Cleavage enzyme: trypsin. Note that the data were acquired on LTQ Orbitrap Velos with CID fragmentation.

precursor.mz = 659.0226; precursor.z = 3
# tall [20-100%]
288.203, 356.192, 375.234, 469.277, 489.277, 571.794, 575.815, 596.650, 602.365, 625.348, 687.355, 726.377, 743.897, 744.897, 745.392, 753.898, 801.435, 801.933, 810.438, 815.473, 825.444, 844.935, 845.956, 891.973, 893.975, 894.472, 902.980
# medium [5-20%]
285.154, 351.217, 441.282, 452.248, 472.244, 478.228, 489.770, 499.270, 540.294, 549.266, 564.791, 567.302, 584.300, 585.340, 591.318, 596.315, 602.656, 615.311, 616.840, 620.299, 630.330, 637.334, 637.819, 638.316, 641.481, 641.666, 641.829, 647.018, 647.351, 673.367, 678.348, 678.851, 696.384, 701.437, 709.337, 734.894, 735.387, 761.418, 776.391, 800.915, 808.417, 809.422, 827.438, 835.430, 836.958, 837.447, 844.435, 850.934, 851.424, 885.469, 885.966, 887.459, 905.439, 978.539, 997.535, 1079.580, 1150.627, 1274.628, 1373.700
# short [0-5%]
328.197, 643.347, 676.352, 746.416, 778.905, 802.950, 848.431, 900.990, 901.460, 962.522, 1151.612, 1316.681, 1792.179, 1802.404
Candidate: GINALDAAVATYNVINSLR
P(correct): 0.99
Other possibilities: none
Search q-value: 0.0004
Order not fixed by the main ion series: G1-I2, L18-R19
Matched peaks:
- 285.154: b3
- 288.203: y2
- 328.197: a4
- 351.217: y6 2+
- 356.192: b4
- 375.234: y3
- 441.282: a5
- 452.248: b5-NH3
- 469.277: b5
- 472.244: y4-NH3
- 478.228: internal-TYNV
- 489.277: y4
- 489.770: y8 2+
- 540.294: y9 2+
- 567.302: y10-NH3 2+
- 575.815: y10 2+
- 584.300: b6
- 585.340: y5-NH3
- 602.365: y5
- 616.840: y11-NH3 2+
- 625.348: y11 2+
- 637.334: b7-H2O
- 638.316: b7-NH3
- 696.384: y13 2+
- 701.437: y6
- 726.377: b8
- 744.897: y14-H2O 2+
- 745.392: y14-NH3 2+
- 753.898: y14 2+
- 801.435: y15-H2O 2+
- 801.933: y15-NH3 2+
- 808.417: b9-NH3
- 810.438: y15 2+
- 815.473: y7
- 825.444: b9
- 836.958: y16-H2O 2+
- 837.447: y16-NH3 2+
- 845.956: y16 2+
- 893.975: y17-H2O 2+
- 894.472: y17-NH3 2+
- 902.980: y17 2+
- 978.539: y8
- 997.535: b11
- 1079.580: y9
- 1150.627: y10
- 1274.628: b13
- 1373.700: b14